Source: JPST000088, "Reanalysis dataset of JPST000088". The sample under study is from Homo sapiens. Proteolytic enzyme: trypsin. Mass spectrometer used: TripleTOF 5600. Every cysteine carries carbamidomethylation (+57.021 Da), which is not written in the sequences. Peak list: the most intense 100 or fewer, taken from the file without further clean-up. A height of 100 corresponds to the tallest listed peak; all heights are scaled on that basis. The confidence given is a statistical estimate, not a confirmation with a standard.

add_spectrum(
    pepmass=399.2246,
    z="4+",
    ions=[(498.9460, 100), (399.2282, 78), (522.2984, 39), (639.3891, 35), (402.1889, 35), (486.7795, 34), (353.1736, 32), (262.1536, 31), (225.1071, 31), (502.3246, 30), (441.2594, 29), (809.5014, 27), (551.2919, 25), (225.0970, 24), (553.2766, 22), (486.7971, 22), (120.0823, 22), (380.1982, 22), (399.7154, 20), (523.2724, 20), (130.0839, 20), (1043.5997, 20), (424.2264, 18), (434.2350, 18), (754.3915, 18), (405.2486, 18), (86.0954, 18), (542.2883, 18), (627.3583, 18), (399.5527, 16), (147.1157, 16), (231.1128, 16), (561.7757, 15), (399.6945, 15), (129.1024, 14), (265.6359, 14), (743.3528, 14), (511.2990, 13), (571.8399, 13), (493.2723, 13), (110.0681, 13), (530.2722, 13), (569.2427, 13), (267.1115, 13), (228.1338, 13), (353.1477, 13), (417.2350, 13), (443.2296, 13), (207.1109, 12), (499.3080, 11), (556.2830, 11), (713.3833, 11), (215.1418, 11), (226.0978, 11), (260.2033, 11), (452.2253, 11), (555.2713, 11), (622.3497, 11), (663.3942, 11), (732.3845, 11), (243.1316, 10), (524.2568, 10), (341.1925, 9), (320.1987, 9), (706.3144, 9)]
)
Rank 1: VSHQVAYGLHELLK
ID confidence: high
Alternative assignments: none
Modified residues: none | Molecular formula: C73H116N20O20 | Precursor mass error: +1.1 ppm | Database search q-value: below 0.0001 | Protein match: Golgi-specific brefeldin A-resistance guanine nucleotide exchange factor 1 (GBF1, Q92538) | Observed mass: 1592.869 Da | Stretches of unproven order: S2-Q4, G8-L9, E11-L12
Fragment assignments: {"86.0954": "imm(L/I)", "129.1024": "y1-H2O", "130.0839": "y1-NH3", "147.1157": "y1", "260.2033": "y2", "320.1987": "y5++", "380.1982": "internal-LHE", "399.2282": "parent++++", "405.2486": "y7++", "452.2253": "b4", "486.7795": "y8++", "498.9460": "y13+++", "502.3246": "y4", "522.2984": "y9++", "551.2919": "b5", "571.8399": "y10++", "622.3497": "y5-NH3", "627.3583": "y11-NH3++", "639.3891": "y5", "809.5014": "y7", "1043.5997": "y9"}